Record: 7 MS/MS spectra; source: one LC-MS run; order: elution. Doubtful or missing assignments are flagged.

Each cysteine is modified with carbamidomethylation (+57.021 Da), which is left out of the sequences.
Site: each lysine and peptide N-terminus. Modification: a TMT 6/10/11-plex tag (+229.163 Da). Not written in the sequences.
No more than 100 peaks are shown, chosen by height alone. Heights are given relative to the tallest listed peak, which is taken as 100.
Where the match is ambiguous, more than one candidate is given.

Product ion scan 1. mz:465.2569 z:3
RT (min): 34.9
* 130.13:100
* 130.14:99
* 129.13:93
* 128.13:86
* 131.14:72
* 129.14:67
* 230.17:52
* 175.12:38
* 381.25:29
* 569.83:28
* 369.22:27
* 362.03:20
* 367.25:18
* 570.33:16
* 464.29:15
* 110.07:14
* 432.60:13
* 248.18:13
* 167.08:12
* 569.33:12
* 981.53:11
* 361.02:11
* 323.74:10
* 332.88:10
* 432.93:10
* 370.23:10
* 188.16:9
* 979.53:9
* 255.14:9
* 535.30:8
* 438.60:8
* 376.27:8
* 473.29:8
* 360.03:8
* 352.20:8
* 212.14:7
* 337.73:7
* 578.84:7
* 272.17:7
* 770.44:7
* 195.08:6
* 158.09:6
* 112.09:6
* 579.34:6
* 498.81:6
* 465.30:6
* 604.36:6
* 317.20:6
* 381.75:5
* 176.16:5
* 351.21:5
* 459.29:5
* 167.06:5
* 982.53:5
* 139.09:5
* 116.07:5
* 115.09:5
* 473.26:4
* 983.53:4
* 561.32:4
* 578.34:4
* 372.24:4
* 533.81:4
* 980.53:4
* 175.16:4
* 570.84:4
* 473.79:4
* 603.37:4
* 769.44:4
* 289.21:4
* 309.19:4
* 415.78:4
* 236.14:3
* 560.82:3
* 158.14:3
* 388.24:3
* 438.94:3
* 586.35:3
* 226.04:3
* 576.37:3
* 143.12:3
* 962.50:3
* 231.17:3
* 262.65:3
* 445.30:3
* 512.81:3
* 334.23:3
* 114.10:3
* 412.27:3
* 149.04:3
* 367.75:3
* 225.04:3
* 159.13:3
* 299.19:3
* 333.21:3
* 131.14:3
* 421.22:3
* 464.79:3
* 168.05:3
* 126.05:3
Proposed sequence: SKSPS(ph)PPR
Reliability: 98%
Alternatives: none in contention
Assigned peaks:
tag reporter 130.13
tag reporter 130.14
tag reporter 129.13
tag reporter 128.13
tag reporter 131.14
tag reporter 129.14
tag ion 230.17
y1 175.12
b3++ 381.25
y3 369.22
precursor-H3PO4+++ 432.60
precursor-H3PO4+++ isotope 432.93
y3 isotope 370.23
y2-NH3 255.14
y5-H3PO4 535.30
y3-NH3 352.20
b2++ 337.73
y2 272.17
y1-NH3 158.09
imm R-NH3 112.09
b1 317.20
b3++ isotope 381.75
y3-H2O 351.21
b3-H2O++ 372.24
a1 289.21
tag ion isotope 231.17
b6-H3PO4++ 512.81
tag reporter 131.14

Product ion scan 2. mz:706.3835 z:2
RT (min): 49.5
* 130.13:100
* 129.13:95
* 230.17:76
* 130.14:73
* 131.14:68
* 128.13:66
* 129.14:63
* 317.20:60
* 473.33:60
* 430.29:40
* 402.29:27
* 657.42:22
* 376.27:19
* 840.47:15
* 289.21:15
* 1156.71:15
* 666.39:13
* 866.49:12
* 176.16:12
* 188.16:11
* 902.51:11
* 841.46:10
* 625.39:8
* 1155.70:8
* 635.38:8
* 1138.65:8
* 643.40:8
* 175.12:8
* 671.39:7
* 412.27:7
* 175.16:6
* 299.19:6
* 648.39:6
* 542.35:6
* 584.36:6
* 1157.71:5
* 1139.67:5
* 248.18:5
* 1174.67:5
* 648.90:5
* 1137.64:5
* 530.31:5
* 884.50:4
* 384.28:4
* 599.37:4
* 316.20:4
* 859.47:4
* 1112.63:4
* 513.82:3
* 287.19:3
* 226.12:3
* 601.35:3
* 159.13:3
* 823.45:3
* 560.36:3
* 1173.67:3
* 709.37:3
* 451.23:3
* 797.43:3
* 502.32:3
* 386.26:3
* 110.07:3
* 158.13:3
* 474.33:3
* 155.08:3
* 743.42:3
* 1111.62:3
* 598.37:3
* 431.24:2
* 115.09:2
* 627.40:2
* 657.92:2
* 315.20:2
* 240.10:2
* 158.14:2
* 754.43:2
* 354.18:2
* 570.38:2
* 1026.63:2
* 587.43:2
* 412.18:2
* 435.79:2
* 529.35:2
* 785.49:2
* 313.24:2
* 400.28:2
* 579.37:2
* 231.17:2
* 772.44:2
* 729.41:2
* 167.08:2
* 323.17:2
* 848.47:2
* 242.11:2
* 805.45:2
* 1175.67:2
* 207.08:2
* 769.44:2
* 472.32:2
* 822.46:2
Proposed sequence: SLPGSTS(ph)PK
Reliability: 90%
Alternatives: SLPGST(ph)SPK (prob. 10%)
Assigned peaks (first sequence):
tag reporter 130.13
tag reporter 129.13
tag ion 230.17
tag reporter 130.14
tag reporter 131.14
tag reporter 128.13
tag reporter 129.14
b1 317.20
y2 473.33
b2 430.29
a2 402.29
y1 376.27
a1 289.21
b7-H3PO4 841.46
y4-H3PO4 643.40
b5 671.39
b2-H2O 412.27
y3-H3PO4 542.35
b4 584.36
y7-H3PO4 884.50
y2 isotope 474.33
b6-H2O 754.43
tag ion isotope 231.17
b6 772.44
internal PGS 242.11

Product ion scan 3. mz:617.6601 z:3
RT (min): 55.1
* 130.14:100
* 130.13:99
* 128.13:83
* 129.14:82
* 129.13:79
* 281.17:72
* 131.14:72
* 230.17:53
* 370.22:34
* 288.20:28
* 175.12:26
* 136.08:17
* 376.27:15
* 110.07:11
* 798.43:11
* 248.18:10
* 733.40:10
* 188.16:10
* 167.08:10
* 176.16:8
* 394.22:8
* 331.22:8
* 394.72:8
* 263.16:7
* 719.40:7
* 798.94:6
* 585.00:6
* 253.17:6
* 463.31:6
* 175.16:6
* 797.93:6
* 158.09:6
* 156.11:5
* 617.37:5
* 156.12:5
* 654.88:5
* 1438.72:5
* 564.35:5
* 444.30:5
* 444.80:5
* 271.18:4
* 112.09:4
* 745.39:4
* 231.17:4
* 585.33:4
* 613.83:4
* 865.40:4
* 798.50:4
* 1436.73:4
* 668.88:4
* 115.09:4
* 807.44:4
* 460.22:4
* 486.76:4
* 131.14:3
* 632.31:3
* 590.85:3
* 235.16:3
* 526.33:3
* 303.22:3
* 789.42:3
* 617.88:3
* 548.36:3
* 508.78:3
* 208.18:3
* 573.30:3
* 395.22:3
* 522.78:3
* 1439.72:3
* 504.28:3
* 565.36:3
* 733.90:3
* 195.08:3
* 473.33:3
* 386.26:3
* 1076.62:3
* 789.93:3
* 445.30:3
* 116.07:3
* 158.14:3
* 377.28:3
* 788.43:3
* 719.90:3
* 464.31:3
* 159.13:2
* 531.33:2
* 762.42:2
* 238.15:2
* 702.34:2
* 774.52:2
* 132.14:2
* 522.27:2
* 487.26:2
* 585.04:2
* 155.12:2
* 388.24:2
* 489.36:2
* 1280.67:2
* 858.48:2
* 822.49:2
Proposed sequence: TLSKYES(ph)SEIR
Reliability: 95%
Alternatives: none in contention
Assigned peaks:
tag reporter 130.14
tag reporter 130.13
tag reporter 128.13
tag reporter 129.14
tag reporter 129.13
tag reporter 131.14
tag ion 230.17
y2 288.20
y1 175.12
imm Y 136.08
b9-H3PO4++ 733.40
b1 331.22
precursor-H3PO4+++ 585.00
y1-NH3 158.09
b2 444.30
y2-NH3 271.18
imm R-NH3 112.09
tag ion isotope 231.17
precursor-H3PO4+++ isotope 585.33
y7-H3PO4 865.40
b8-H3PO4++ 668.88
tag reporter 131.14
b6++ 590.85
b5++ 526.33
a1 303.22
y5-H3PO4 573.30
y4 504.28
b9-H3PO4++ isotope 733.90
b3 531.33
y6-H3PO4 702.34
tag reporter isotope 132.14

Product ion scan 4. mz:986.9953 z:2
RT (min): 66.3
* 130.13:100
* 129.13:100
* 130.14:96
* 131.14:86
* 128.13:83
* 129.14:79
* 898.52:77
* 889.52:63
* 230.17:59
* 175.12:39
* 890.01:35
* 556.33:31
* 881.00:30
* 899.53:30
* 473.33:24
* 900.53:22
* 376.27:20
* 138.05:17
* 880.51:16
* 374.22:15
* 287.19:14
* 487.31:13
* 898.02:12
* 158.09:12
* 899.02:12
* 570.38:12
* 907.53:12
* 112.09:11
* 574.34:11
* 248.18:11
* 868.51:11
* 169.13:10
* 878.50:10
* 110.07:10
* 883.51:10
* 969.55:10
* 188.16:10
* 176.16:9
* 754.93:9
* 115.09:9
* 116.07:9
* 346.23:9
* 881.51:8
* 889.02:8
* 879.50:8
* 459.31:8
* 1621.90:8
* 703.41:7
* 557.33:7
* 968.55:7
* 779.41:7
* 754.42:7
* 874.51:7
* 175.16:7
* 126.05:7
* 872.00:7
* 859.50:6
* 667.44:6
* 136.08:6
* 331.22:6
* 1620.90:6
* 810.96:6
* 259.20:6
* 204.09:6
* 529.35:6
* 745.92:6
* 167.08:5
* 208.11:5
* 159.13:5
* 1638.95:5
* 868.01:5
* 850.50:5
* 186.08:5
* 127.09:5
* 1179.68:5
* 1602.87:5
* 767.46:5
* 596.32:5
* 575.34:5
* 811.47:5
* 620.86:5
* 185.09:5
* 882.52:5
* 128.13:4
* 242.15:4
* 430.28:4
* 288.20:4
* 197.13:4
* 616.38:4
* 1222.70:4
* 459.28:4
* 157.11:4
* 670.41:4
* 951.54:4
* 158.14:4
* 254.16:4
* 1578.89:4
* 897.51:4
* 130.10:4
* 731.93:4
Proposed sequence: GSLS(ph)PRS(ph)PVSSLQIR
Reliability: 50%
Alternatives: GSLS(ph)PRSPVS(ph)SLQIR (prob. 30%); GSLS(ph)PRSPVSS(ph)LQIR (prob. 10%); GSLSPRS(ph)PVS(ph)SLQIR (prob. 5%)
Assigned peaks (first sequence):
tag reporter 130.13
tag reporter 129.13
tag reporter 130.14
tag reporter 131.14
tag reporter 128.13
tag reporter 129.14
tag ion 230.17
y1 175.12
b4-H3PO4 556.33
b2 374.22
b1 287.19
b3 487.31
y1-NH3 158.09
imm R-NH3 112.09
a2 346.23
a3 459.31
y6 703.41
b4-H3PO4 isotope 557.33
y9-H3PO4 968.55
a1 259.20
y4 529.35
tag reporter 128.13
y2 288.20
y5 616.38
y1-H2O 157.11

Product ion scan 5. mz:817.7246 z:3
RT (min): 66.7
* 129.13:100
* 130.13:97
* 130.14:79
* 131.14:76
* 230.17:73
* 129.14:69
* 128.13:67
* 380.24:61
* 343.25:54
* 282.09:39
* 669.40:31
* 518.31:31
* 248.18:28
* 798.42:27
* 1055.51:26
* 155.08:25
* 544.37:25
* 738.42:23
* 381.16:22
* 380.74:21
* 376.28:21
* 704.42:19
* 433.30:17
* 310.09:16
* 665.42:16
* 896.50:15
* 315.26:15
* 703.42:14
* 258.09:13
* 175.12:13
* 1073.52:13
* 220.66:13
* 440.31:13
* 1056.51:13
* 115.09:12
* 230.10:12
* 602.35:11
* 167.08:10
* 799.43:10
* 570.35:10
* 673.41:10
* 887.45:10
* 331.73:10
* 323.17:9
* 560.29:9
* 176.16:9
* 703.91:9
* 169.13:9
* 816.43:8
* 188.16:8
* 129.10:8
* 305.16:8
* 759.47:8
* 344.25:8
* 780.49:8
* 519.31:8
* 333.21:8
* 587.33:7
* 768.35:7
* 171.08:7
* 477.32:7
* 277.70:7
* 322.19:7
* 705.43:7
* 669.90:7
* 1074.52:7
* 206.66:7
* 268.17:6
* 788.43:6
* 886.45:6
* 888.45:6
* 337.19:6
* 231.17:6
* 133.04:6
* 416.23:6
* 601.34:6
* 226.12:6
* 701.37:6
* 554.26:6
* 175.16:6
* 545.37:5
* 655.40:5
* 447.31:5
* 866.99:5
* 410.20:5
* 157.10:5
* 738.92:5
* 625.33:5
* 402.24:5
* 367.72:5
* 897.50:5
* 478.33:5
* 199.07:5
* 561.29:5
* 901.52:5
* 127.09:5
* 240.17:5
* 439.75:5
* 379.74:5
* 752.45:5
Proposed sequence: LPPQSSGVDTSPCPNS(ph)PVFR
Reliability: 99%
Alternatives: none in contention
Assigned peaks:
tag reporter 129.13
tag reporter 130.13
tag reporter 130.14
tag reporter 131.14
tag ion 230.17
tag reporter 129.14
tag reporter 128.13
b1 343.25
y4 518.31
y7-H3PO4 798.42
y9-H3PO4 1055.51
b4 665.42
b7 896.50
a1 315.26
y1 175.12
b2 440.31
y9-H3PO4 isotope 1056.51
y7-H3PO4 isotope 799.43
internal PPQ 323.17
y2-NH3 305.16
y4 isotope 519.31
y5-H3PO4 587.33
y2 322.19
tag ion isotope 231.17
imm C(cam) 133.04
y6-H3PO4 701.37
internal PPQSSG 554.26
internal PPQS 410.20
b7 isotope 897.50
b5 752.45

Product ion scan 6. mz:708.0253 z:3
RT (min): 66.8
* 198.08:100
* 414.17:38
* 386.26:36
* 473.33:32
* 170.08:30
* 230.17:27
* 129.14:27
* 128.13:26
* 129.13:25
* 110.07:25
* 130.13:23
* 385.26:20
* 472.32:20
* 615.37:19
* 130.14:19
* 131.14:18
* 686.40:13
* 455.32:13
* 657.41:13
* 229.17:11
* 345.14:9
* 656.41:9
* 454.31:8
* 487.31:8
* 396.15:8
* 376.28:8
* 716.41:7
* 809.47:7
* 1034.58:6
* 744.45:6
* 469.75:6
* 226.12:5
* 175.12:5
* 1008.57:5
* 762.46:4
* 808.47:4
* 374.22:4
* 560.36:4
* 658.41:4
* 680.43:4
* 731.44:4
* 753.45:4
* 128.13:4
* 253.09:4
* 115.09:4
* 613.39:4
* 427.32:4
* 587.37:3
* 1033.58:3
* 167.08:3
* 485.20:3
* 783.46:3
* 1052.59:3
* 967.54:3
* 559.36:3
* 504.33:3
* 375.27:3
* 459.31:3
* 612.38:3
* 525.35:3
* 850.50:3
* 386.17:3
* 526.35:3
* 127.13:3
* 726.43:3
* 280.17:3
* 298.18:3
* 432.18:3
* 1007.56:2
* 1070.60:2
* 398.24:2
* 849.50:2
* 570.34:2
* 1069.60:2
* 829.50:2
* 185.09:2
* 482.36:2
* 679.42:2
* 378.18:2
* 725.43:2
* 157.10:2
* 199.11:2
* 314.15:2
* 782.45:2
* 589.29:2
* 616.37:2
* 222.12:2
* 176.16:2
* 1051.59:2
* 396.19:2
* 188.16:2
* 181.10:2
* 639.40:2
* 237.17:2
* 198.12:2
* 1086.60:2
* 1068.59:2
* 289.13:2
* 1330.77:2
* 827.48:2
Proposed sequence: GSLQAHDTSS(ph)LPTVIMR
Reliability: 65%
Alternatives: GSLQAHDTS(ph)SLPTVIMR (prob. 20%)
Assigned peaks (first sequence):
tag ion 230.17
tag reporter 129.14
tag reporter 128.13
tag reporter 129.13
imm H 110.07
tag reporter 130.13
b4 615.37
tag reporter 130.14
tag reporter 131.14
b5 686.40
b3 487.31
y6 716.41
b7++ 469.75
y1 175.12
b2 374.22
a5 658.41
tag reporter 128.13
a4 587.37
a3 459.31
tag reporter 127.13
y7 829.50
b4 isotope 616.37
y10-H3PO4 1086.60
y2-NH3 289.13

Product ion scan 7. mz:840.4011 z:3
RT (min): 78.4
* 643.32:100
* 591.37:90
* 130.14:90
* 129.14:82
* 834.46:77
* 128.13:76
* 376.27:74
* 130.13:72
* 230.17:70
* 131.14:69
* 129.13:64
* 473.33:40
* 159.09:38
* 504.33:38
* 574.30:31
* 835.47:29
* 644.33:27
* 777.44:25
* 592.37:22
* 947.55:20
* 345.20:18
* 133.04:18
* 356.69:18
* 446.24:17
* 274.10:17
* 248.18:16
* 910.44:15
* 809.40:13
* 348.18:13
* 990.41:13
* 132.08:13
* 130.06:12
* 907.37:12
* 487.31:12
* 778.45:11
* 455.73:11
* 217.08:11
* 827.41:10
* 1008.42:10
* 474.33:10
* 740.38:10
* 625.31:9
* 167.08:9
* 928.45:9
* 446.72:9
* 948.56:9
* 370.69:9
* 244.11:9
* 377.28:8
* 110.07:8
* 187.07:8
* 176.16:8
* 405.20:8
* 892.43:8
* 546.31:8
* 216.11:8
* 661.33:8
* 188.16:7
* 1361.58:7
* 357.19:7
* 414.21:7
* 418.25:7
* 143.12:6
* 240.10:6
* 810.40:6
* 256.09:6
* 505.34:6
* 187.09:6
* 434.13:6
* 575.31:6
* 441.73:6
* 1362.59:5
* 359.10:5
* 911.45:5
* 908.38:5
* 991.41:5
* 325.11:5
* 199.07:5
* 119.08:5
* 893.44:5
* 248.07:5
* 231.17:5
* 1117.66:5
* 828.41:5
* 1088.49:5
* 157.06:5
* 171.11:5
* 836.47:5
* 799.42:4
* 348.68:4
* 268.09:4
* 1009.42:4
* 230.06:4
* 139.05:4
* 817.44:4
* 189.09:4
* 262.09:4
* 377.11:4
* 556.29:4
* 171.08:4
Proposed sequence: DTQS(ph)PSTCSEGLLGWSQK
Reliability: 98%
Alternatives: none in contention
Assigned peaks:
b4-H3PO4 643.32
y3 591.37
tag reporter 130.14
tag reporter 129.14
y5 834.46
tag reporter 128.13
y1 376.27
tag reporter 130.13
tag ion 230.17
tag reporter 131.14
tag reporter 129.13
imm W 159.09
y2 504.33
b3 574.30
y5 isotope 835.47
b4-H3PO4 isotope 644.33
y4 777.44
y3 isotope 592.37
y6 947.55
b1 345.20
imm C(cam) 133.04
b2 446.24
internal SEG 274.10
b6-H2O 907.37
y2-NH3 487.31
y4 isotope 778.45
internal SE 217.08
b6-H3PO4 827.41
b7-H2O 1008.42
b5-H3PO4 740.38
b7-H3PO4 928.45
y6 isotope 948.56
internal GW 244.11
y1 isotope 377.28
internal EG 187.07
a3 546.31
internal GW-CO 216.11
b11-H3PO4 1361.58
a2 418.25
internal GL-CO 143.12
internal SEG-H2O 256.09
y2 isotope 505.34
internal CSEG 434.13
b3 isotope 575.31
b11-H3PO4 isotope 1362.59
internal CSE-H2O 359.10
b6-H2O isotope 908.38
internal SE-H2O 199.07
internal CS 248.07
tag ion isotope 231.17
y8 1117.66
b6-H3PO4 isotope 828.41
b8-H3PO4 1088.49
internal GL 171.11
y5 2nd isotope 836.47
b7-H2O isotope 1009.42
internal CS-H2O 230.06
y5-NH3 817.44
internal ST 189.09
internal TC 262.09
internal CSE 377.11
b3-H2O 556.29
internal ST-H2O 171.08

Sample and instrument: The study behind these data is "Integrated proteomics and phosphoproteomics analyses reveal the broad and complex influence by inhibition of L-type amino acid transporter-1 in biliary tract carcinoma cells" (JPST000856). Taxonomy: Homo sapiens. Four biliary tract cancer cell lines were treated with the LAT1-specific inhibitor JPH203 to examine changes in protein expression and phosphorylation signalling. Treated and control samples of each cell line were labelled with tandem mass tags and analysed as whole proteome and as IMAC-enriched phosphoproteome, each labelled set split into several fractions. The sample: strain: KKU-100; material: biliary tract cancer cells; extract: IMAC phosphopeptide enrichment. Protease: trypsin. These spectra were measured on Q Exactive.